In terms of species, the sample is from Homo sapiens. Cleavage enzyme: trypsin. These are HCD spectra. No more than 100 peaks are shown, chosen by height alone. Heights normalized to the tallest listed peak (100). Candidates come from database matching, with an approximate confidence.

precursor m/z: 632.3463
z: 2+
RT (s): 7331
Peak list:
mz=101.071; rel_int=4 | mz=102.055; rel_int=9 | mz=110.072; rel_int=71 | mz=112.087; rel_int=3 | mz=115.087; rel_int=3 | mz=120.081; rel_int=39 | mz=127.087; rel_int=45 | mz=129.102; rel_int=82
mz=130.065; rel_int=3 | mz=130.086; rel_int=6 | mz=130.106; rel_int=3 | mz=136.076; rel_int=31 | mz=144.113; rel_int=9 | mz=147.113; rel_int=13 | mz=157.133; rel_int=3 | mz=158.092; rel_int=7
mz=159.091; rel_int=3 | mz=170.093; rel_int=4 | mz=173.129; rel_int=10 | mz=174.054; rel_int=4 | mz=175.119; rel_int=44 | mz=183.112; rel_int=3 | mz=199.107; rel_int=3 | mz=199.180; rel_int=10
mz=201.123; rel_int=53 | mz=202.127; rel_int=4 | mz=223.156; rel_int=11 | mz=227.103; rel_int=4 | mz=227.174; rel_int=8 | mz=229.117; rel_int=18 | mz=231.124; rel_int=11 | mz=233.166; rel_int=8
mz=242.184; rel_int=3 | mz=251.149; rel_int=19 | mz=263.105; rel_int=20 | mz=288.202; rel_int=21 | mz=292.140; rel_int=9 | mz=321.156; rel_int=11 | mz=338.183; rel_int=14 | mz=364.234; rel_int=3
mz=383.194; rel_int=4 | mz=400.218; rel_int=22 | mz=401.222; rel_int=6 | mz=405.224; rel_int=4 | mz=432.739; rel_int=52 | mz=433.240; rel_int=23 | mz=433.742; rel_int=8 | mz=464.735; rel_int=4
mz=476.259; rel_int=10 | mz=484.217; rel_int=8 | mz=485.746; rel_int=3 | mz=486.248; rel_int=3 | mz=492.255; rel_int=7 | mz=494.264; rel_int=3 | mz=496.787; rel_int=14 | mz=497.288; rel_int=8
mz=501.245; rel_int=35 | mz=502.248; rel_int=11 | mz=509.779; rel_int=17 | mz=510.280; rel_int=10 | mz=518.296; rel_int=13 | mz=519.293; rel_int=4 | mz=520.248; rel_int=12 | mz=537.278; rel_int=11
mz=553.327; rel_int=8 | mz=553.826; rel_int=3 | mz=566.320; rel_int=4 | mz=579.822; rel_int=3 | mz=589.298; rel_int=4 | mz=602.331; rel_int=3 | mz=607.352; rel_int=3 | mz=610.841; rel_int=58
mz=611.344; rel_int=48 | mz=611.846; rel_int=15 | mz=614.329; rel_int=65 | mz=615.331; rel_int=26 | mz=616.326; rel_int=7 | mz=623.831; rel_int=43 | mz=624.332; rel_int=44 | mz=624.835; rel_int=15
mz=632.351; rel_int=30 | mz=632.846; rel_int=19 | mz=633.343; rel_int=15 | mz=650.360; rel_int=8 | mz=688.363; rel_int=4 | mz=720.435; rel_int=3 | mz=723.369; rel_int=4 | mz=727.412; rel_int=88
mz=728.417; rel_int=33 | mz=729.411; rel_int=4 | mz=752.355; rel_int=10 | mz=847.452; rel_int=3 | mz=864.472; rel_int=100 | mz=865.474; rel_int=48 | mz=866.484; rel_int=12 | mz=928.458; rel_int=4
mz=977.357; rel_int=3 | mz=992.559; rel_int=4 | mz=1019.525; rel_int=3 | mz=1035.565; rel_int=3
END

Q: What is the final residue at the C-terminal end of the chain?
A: Arginine (R).

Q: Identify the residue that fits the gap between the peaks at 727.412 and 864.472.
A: The step is 137.060; histidine (H) has residue mass 137.059 and matches it.

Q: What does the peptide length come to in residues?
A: It contains 9 residues.

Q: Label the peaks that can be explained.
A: 110.072: imm(H), 112.087: imm(R-NH3), 136.076: imm(Y), 158.092: y1-NH3, 175.119: y1, 199.180: LI-CO internal, 223.156: HL-CO internal, 227.174: LI internal, 242.184: LK internal, 251.149: HL internal, 321.156: y2-NH3, 338.183: y2, 364.234: HLI internal, 383.194: b3-NH3, 400.218: b3, 401.222: b3 isotope, 432.739: y6++, 433.240: y6++ isotope, 433.742: y6++ 2nd isotope, 484.217: y3-NH3, 496.787: y7++, 497.288: y7++ isotope, 501.245: y3, 502.248: y3 isotope, 520.248: b4-NH3, 537.278: b4, 553.327: y8++, 553.826: y8++ isotope, 614.329: y4, 615.331: y4 isotope, 623.831: p-NH3++, 624.332: p-NH3++ isotope, 624.835: p-NH3++ 2nd isotope, 650.360: b5, 727.412: y5, 728.417: y5 isotope, 847.452: y6-NH3, 864.472: y6, 865.474: y6 isotope, 866.484: y6 2nd isotope, 992.559: y7

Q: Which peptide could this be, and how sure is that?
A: (carb)-DLKHLIYYR, 98%

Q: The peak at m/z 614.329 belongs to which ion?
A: That's y4 at m/z 614.329, in other words the last 4 residues (IYYR), charge 1+.

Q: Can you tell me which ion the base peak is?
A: Peak at m/z 864.472, assigned y6: the last 6 residues (HLIYYR), charge 1+.